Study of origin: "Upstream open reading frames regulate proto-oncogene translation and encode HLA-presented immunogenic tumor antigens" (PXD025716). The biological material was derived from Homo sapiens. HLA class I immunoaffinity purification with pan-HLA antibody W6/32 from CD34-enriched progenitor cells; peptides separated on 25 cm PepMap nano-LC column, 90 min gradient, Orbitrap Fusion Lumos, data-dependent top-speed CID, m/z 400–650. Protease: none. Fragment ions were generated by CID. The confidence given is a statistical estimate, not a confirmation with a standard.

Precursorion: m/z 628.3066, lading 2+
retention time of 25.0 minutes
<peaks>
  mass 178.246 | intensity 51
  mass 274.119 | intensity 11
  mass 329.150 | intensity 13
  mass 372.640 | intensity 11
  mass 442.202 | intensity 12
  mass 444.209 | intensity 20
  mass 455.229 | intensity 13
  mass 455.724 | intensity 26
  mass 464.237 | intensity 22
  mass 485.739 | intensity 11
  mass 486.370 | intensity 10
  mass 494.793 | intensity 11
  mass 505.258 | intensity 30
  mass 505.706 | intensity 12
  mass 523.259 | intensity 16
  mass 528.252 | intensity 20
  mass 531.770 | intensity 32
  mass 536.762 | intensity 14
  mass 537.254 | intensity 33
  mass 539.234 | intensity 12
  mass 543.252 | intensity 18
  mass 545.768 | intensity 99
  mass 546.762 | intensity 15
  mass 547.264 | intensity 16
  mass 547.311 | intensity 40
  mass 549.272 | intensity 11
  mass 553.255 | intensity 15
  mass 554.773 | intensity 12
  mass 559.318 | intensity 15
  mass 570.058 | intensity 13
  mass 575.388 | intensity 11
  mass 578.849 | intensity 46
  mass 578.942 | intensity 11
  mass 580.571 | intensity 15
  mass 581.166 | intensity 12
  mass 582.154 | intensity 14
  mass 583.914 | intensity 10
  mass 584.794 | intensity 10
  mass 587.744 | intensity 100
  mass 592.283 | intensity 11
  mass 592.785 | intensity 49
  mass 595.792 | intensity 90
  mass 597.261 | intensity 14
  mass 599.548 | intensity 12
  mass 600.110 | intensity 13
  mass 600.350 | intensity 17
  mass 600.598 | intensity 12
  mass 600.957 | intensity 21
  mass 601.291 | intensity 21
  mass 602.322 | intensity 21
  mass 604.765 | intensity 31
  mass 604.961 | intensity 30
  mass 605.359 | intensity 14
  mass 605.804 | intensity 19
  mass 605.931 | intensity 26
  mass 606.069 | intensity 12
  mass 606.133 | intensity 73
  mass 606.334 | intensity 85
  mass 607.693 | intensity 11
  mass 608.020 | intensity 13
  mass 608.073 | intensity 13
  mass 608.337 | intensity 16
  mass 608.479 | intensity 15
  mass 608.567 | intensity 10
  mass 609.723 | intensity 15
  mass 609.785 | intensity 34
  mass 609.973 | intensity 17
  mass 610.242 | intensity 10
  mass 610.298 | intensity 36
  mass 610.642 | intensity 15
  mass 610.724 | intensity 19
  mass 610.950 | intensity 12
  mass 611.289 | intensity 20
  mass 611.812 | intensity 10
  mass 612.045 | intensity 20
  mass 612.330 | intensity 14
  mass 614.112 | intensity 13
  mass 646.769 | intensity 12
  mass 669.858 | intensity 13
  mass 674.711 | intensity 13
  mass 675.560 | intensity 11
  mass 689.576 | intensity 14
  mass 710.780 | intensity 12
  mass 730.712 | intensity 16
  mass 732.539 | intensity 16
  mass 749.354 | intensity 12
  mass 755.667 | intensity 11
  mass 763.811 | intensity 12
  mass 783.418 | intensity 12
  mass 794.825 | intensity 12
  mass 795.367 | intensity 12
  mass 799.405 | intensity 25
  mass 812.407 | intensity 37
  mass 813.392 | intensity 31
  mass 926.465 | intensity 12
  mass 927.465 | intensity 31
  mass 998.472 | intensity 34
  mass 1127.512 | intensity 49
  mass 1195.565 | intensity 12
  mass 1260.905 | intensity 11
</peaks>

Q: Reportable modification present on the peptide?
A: None.

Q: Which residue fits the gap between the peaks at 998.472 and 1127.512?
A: The gap equals 129.040 and corresponds to glutamate (E), which has a residue mass of 129.043.

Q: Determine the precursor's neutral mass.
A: Result 1254.599 Da; calc: (m/z − 1.00728) × 2.

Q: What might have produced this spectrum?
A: KEADRAQQYF 0.99

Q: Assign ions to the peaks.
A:
329.150 → y2 +YF
812.407 → y6
998.472 → y8 +AD
1127.512 → y9 +E
444.209 → b4
799.405 → b7 +RAQ
927.465 → b8 +Q
464.237 → b8^2
545.768 → b9^2 +Y
455.229 → b8-H2O^2
455.724 → b8-NH3^2
536.762 → b9-H2O^2
537.254 → b9-NH3^2

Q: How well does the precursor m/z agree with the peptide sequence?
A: Calculated m/z 628.3069 implies an error of -0.5 ppm.

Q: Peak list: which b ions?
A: b4, b7, b8 and b9.